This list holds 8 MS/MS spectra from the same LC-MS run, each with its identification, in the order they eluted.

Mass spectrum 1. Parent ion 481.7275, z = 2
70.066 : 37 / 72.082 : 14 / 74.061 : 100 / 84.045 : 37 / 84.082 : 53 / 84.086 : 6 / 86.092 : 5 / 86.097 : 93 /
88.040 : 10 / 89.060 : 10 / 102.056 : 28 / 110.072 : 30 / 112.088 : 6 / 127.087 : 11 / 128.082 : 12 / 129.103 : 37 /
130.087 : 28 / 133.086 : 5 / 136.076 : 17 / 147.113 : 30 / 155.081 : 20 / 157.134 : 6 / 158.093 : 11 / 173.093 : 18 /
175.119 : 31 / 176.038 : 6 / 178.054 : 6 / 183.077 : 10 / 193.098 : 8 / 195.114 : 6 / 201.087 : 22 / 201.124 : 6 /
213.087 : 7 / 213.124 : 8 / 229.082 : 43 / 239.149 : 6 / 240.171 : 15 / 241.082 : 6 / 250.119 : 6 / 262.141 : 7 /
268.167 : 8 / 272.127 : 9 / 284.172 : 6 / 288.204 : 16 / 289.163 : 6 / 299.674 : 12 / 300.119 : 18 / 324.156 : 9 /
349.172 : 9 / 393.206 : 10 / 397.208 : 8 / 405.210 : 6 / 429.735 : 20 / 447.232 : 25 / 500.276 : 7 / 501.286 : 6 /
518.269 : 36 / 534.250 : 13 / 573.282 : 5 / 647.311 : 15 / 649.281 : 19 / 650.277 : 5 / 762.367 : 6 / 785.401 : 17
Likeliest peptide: EAIDETER
Confidence in the match: 99%
Runners-up: none
PTMs: none
Monoisotopic mass: 961.4353 Da
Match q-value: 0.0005
Fragment assignments: 74.061 -> imm. T, 84.045 -> imm. E-H2O, 86.097 -> imm. L/I, 88.040 -> imm. D, 102.056 -> a1, 112.088 -> imm. R-NH3, 158.093 -> y1-NH3, 173.093 -> a2, 175.119 -> y1, 183.077 -> b2-H2O, 201.087 -> b2, 405.210 -> y3, 534.250 -> y4, 649.281 -> y5, 762.367 -> y6

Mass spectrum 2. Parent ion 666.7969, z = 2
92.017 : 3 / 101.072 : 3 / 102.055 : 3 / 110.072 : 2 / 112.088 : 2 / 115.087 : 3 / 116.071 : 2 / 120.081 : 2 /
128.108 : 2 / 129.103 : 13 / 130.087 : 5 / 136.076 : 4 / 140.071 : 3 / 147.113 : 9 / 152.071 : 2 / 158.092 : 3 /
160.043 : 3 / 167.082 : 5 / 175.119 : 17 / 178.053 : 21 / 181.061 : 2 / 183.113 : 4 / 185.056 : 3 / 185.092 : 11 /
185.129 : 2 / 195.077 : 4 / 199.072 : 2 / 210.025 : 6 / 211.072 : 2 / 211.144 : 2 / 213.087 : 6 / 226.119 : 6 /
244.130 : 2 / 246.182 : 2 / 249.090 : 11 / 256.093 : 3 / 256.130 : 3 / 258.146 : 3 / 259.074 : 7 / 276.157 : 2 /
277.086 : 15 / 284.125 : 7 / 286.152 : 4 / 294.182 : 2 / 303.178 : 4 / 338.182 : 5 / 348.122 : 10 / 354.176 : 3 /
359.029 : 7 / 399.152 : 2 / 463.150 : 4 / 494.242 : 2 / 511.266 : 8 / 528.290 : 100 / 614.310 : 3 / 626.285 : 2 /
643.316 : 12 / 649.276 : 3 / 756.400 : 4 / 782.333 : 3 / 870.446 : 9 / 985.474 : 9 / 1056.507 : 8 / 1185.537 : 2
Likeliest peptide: M(+15.99)EADNIDPQQR
Confidence in the match: 99%
Runners-up: none
PTMs: oxidation on M1
Monoisotopic mass: 1331.5776 Da
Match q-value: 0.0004
Fragment assignments: 101.072 -> imm. Q, 102.055 -> imm. E, 112.088 -> imm. R-NH3, 158.092 -> y1-NH3, 175.119 -> y1, 213.087 -> b2-CH4SO, 226.119 -> int(PQ), 249.090 -> a2, 259.074 -> b2-H2O, 277.086 -> b2, 284.125 -> b3-CH4SO, 286.152 -> y2-NH3, 303.178 -> y2, 348.122 -> b3, 354.176 -> int(PQQ), 399.152 -> b4-CH4SO, 463.150 -> b4, 511.266 -> y4-NH3, 528.290 -> y4, 626.285 -> y5-NH3, 643.316 -> y5, 756.400 -> y6, 870.446 -> y7, 985.474 -> y8, 1056.507 -> y9

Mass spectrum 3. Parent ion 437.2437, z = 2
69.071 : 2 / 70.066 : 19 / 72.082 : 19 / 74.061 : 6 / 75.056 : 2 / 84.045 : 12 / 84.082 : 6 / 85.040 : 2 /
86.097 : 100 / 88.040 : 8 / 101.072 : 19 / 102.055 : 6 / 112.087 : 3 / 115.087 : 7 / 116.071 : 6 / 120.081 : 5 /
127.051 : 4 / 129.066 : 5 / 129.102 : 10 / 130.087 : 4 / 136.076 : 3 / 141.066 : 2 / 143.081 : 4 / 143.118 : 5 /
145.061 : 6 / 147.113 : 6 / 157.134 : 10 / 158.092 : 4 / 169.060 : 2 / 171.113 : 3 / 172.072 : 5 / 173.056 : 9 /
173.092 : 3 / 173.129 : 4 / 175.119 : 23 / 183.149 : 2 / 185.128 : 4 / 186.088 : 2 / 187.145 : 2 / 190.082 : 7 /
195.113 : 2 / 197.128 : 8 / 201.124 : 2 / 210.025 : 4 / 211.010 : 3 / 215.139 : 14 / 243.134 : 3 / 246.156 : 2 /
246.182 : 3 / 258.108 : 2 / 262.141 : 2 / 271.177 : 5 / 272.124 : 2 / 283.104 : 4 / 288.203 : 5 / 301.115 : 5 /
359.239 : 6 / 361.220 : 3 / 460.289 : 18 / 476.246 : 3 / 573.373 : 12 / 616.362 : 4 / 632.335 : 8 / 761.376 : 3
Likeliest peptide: DGQITAIR
Confidence in the match: 99%
Runners-up: none
PTMs: none
Monoisotopic mass: 872.4716 Da
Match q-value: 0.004
Fragment assignments: 74.061 -> imm. T, 84.045 -> imm. Q-NH3, 86.097 -> imm. L/I, 88.040 -> a1, 101.072 -> imm. Q, 112.087 -> imm. R-NH3, 145.061 -> a2, 157.134 -> int(AI-CO), 158.092 -> y1-NH3, 173.056 -> b2, 173.092 -> int(TA), 175.119 -> y1, 185.128 -> int(AI), 186.088 -> int(GQ), 187.145 -> int(IT-CO), 197.128 -> int(IT-H2O), 215.139 -> int(IT), 271.177 -> y2-NH3, 283.104 -> b3-H2O, 288.203 -> y2, 301.115 -> b3, 359.239 -> y3, 460.289 -> y4, 573.373 -> y5

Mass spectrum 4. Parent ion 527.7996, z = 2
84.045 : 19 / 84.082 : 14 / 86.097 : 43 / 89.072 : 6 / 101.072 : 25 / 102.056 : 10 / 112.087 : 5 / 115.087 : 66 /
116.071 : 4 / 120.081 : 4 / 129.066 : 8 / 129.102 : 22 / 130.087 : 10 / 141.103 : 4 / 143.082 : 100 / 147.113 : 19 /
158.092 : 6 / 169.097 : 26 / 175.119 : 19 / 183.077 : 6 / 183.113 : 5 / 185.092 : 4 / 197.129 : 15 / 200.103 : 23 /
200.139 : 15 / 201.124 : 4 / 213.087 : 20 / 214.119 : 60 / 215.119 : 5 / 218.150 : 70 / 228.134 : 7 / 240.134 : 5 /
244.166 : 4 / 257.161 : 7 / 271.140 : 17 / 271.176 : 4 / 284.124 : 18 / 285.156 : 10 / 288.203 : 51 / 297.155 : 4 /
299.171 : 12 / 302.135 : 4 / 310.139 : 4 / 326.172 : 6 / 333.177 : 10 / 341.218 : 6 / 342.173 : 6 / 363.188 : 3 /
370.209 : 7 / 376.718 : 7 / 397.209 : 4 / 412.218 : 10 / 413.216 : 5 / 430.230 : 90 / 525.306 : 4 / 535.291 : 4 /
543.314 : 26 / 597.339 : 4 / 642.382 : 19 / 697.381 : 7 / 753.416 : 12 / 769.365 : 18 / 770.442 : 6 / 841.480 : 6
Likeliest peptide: AAAAQVLPDAK
Confidence in the match: 99%
Runners-up: none
PTMs: none
Monoisotopic mass: 1053.5819 Da
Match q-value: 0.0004
Fragment assignments: 84.045 -> imm. Q-NH3, 84.082 -> imm. K-NH3, 86.097 -> imm. L/I, 101.072 -> imm. Q, 115.087 -> a2, 129.102 -> y1-H2O, 130.087 -> y1-NH3, 143.082 -> b2, 147.113 -> y1, 185.092 -> int(PD-CO), 200.103 -> int(AQ), 200.139 -> y2-H2O, 201.124 -> y2-NH3, 213.087 -> int(PD), 214.119 -> b3, 218.150 -> y2, 228.134 -> int(QV), 257.161 -> a4, 271.140 -> int(AAQ), 284.124 -> int(PDA), 285.156 -> b4, 299.171 -> int(AQV), 326.172 -> int(LPD), 333.177 -> y3, 341.218 -> int(QVL), 370.209 -> int(AAQV), 376.718 -> y7-H2O^2+, 397.209 -> int(LPDA), 412.218 -> y4-H2O, 413.216 -> b5, 430.230 -> y4, 525.306 -> y5-H2O, 543.314 -> y5, 642.382 -> y6, 753.416 -> y7-NH3, 770.442 -> y7, 841.480 -> y8

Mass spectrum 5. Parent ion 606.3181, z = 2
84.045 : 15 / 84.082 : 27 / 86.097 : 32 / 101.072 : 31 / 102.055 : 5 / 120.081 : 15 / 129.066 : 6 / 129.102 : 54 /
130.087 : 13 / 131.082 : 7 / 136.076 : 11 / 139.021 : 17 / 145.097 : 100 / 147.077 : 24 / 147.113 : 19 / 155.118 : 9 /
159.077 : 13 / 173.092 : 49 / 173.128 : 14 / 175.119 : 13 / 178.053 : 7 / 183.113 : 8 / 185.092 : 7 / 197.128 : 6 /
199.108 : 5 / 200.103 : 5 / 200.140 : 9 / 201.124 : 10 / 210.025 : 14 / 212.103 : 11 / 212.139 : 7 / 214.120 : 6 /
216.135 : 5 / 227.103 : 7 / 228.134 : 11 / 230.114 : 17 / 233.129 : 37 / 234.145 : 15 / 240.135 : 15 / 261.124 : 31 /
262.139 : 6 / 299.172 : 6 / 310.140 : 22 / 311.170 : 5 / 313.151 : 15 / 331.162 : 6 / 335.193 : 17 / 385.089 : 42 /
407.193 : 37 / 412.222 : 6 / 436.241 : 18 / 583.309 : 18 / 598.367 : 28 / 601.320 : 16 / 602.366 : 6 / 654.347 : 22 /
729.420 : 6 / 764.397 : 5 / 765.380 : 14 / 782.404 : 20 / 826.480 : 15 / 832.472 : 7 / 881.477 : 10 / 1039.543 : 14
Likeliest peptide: TAGTVQAFTTSK
Confidence in the match: 99%
Runners-up: none
PTMs: none
Monoisotopic mass: 1210.6194 Da
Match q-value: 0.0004
Fragment assignments: 84.045 -> imm. Q-NH3, 84.082 -> imm. K-NH3, 101.072 -> imm. Q, 120.081 -> imm. F, 129.102 -> y1-H2O, 130.087 -> y1-NH3, 145.097 -> a2, 147.113 -> y1, 173.092 -> b2, 212.103 -> b3-H2O, 216.135 -> y2-H2O, 230.114 -> b3, 234.145 -> y2, 299.172 -> int(VQA), 313.151 -> b4-H2O, 331.162 -> b4, 335.193 -> y3, 412.222 -> b5-H2O, 436.241 -> y4, 583.309 -> y5, 654.347 -> y6, 764.397 -> y7-H2O, 765.380 -> y7-NH3, 782.404 -> y7, 881.477 -> y8, 1039.543 -> y10

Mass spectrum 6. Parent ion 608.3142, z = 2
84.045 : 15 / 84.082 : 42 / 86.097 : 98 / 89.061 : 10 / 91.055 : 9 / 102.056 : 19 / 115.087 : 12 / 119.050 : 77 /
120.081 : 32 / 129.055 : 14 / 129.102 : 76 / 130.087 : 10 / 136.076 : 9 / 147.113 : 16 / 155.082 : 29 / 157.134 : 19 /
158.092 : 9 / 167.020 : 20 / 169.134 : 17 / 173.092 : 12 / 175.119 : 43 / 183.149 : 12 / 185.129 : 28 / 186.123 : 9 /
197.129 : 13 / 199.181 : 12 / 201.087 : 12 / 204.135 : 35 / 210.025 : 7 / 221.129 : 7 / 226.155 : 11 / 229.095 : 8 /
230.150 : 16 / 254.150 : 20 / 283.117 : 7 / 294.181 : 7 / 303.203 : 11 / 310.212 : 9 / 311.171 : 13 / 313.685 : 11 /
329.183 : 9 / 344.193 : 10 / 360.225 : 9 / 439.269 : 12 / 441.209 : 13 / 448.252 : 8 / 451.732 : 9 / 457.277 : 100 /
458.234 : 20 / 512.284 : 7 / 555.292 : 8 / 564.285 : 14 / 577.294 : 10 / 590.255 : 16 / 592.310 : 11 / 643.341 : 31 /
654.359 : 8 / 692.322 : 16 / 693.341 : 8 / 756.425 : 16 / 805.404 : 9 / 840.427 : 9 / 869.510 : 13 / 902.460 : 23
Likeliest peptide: LAEPLDETTAR
Confidence in the match: 99%
Runners-up: none
PTMs: none
Monoisotopic mass: 1214.6143 Da
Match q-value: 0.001
Fragment assignments: 84.045 -> imm. E-H2O, 86.097 -> imm. L/I, 102.056 -> imm. E, 157.134 -> a2, 158.092 -> y1-NH3, 175.119 -> y1, 185.129 -> b2, 448.252 -> y4, 451.732 -> y8^2+, 577.294 -> y5, 692.322 -> y6, 805.404 -> y7, 902.460 -> y8

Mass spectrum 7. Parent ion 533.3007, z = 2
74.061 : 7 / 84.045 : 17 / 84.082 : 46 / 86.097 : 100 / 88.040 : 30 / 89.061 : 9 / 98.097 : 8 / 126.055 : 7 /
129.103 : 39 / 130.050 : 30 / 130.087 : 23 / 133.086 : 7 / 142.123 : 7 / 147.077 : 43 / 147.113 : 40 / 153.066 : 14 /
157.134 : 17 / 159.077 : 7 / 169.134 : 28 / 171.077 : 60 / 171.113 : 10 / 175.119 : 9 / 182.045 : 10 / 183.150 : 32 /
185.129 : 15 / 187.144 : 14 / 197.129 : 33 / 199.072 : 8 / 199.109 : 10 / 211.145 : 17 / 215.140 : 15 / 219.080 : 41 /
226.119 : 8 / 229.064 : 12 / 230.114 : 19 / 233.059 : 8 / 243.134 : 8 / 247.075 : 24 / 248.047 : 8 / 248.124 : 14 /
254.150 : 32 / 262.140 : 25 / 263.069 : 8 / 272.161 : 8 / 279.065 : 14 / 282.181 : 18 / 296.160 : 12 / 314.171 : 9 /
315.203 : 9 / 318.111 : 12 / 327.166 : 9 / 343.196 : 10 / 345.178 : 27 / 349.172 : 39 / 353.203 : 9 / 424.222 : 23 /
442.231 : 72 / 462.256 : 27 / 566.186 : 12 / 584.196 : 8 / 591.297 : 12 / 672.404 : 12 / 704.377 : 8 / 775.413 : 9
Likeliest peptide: LTGAPIAPPTQ
Confidence in the match: 99%
Runners-up: none
PTMs: none
Monoisotopic mass: 1064.5866 Da
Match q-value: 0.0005
Fragment assignments: 74.061 -> imm. T, 84.045 -> imm. Q-NH3, 86.097 -> imm. L/I, 130.050 -> y1-NH3, 147.077 -> y1, 187.144 -> a2, 197.129 -> b2-H2O, 215.140 -> b2, 226.119 -> int(GAP), 230.114 -> y2-H2O, 248.124 -> y2, 254.150 -> b3-H2O, 272.161 -> b3, 282.181 -> int(API), 296.160 -> int(PPT), 315.203 -> a4, 327.166 -> y3-H2O, 343.196 -> b4, 345.178 -> y3, 424.222 -> y4-H2O, 442.231 -> y4

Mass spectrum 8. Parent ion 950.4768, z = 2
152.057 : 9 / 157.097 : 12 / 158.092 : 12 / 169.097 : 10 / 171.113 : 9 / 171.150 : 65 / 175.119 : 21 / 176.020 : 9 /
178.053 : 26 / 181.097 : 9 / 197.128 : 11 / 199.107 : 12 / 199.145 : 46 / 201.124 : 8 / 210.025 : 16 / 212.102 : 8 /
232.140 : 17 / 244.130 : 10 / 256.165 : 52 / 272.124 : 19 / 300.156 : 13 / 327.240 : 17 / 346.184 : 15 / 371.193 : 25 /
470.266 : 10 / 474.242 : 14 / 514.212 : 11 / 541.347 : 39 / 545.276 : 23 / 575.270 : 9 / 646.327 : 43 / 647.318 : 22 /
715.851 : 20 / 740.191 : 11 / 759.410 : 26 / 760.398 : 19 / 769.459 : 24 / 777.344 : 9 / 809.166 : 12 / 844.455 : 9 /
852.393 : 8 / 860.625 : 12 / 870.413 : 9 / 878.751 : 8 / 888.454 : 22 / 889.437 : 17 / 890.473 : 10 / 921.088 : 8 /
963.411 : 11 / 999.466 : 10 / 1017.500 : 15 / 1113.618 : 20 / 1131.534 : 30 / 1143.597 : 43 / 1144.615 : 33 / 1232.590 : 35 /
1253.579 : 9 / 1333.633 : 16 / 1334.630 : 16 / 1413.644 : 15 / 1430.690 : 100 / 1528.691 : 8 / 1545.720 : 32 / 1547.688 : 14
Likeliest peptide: VVGVDPTTNEEITAQNGR
Confidence in the match: 99%
Runners-up: none
PTMs: none
Monoisotopic mass: 1898.9334 Da
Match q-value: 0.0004
Fragment assignments: 157.097 -> int(VG), 158.092 -> y1-NH3, 171.113 -> int(PT-CO), 171.150 -> a2, 175.119 -> y1, 181.097 -> int(PT-H2O), 199.107 -> int(PT), 199.145 -> b2, 232.140 -> y2, 256.165 -> b3, 272.124 -> int(GVD), 300.156 -> int(PTT), 346.184 -> y3, 371.193 -> int(VGVD), 470.266 -> b5, 474.242 -> y4, 545.276 -> y5, 646.327 -> y6, 715.851 -> y13^2+, 759.410 -> y7, 888.454 -> y8, 1017.500 -> y9, 1131.534 -> y10, 1232.590 -> y11, 1333.633 -> y12, 1334.630 -> y12 13C, 1430.690 -> y13, 1528.691 -> y14-NH3, 1545.720 -> y14

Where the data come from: The sample was obtained from Mycolicibacterium smegmatis MC2 155. Recorded for this sample: strain: MC2155; treatment: anti-FLAG co-immunoprecipitation. Cleaved with trypsin. The instrument was Q Exactive.